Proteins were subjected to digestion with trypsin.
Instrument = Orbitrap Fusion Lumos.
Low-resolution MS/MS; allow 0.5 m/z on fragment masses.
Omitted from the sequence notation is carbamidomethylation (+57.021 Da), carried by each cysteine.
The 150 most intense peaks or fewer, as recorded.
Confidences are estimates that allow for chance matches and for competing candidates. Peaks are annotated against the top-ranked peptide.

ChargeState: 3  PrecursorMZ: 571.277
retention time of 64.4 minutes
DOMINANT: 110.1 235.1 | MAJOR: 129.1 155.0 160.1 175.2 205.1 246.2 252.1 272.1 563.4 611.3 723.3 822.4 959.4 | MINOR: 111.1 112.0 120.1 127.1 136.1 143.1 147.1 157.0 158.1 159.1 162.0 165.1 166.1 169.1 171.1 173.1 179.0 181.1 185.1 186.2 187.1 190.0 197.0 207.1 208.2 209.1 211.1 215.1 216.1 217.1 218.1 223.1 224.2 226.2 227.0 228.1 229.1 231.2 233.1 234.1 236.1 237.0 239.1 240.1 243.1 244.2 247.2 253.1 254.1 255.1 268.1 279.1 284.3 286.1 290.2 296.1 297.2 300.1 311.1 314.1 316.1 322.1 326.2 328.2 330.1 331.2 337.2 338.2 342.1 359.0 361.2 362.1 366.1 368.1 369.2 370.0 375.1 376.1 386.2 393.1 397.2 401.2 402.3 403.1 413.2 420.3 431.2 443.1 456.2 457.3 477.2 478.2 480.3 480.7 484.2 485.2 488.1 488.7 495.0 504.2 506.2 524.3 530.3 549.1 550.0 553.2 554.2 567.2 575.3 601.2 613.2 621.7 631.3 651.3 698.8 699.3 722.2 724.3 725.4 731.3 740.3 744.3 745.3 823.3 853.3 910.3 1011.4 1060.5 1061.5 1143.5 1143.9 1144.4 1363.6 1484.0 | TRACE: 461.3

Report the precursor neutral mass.
Evaluating 3 × (m/z − 1.00728) gives 1710.809 Da.

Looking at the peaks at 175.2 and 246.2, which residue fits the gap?
gap=71.0; residue=alanine (A); residue mass=71.0

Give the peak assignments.
| m/z | ion |
|---|---|
| 175.2 | y1 +R |
| 246.2 | y2 +A |
| 563.4 | y5 +GLF |
| 723.3 | y6 +C |
| 822.4 | y7 +V |
| 959.4 | y8 +H |
| 480.3 | y8^2 |
| 1060.5 | y9 +T |
| 1363.6 | y12 +GVM[Oxidation] |
| 252.1 | b2 +NH |
| 575.3 | b10^2 |
| 235.1 | b2-NH3 |
| 331.2 | b3-H2O |
| 224.2 | a2 |
| 110.1 | imm H |
| 120.1 | imm F |
| 724.3 | y6 M+1 |
| 823.3 | y7 M+1 |
| 1061.5 | y9 M+1 |

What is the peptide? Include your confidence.
NHPGVM[Oxidation]THVCGLFAR
Assignment confidence: near certain

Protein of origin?
Acetolactate synthase isozyme 1 small subunit (ilvN, P0ADG0), residues 17 to 31.